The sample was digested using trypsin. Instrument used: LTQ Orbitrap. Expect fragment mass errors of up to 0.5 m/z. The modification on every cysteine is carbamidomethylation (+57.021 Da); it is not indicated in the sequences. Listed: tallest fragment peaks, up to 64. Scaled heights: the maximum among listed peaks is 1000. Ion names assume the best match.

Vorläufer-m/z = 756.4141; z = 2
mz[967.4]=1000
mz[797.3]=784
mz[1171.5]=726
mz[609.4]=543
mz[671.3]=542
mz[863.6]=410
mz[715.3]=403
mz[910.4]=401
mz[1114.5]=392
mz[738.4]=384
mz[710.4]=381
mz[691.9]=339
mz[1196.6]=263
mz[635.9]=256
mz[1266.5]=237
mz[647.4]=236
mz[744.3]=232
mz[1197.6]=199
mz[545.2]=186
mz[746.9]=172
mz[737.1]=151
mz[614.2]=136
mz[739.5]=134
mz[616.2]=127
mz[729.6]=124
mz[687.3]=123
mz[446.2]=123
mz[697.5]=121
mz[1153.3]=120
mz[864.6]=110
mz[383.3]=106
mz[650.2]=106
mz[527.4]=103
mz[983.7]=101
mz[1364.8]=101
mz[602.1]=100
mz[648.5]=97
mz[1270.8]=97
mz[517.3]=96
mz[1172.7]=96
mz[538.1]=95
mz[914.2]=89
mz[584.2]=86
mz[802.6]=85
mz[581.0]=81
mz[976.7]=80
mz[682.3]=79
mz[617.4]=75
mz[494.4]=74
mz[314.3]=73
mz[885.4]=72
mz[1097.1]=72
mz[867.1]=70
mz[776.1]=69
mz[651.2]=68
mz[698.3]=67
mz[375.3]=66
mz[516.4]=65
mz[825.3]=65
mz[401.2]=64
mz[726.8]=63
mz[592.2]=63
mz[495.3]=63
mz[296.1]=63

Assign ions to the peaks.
{"y3": 383.3, "a6": 517.3, "b6-H2O": 527.4, "b6": 545.2, "b7-H2O": 584.2, "y5-NH3": 592.2, "b7": 602.1, "y5": 609.4, "y12^2": 635.9, "y13^2": 671.3, "y6": 710.4, "b8": 715.3, "y7": 797.3, "b10-H2O": 885.4, "y8": 910.4, "y9": 967.4, "y10": 1114.5, "y11": 1171.5, "b13": 1266.5}

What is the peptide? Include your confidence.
{"AVAVGFGISTPEHVK": "near certain, 99%"}

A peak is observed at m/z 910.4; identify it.
For m/z 910.4, the assignment is y8: the last 8 residues (ISTPEHVK), charge 1+.

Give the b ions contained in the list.
b6, b7, b8 and b13.

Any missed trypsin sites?
None were missed.

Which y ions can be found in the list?
y3, y5, y6, y7, y8, y9, y10, y11, y12 and y13.